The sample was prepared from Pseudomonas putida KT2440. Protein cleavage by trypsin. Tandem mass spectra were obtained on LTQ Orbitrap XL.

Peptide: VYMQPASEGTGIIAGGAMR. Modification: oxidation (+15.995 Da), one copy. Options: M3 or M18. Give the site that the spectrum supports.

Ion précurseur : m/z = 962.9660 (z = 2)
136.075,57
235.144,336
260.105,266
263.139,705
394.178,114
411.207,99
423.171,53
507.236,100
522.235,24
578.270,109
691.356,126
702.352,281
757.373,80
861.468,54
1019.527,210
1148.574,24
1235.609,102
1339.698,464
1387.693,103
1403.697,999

VYMQPASEGTGIIAGGAM[Oxidation]R, modified at M18. M18 accounts for y15(2+) at 702.352, y11 at 1019.527 and y15 at 1403.697, which M3 cannot do.

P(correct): 99%
Interpreted peaks:
136.075	imm(Y)
235.144	a2
260.105	internal MQ
263.139	b2
394.178	b3
423.171	internal YMQ
507.236	y5
522.235	b4
578.270	y6
691.356	y7
702.352	y15(2+)
757.373	y16-H2O(2+)
861.468	y9
1019.527	y11
1148.574	y12
1235.609	y13
1339.698	y15-CH4SO
1403.697	y15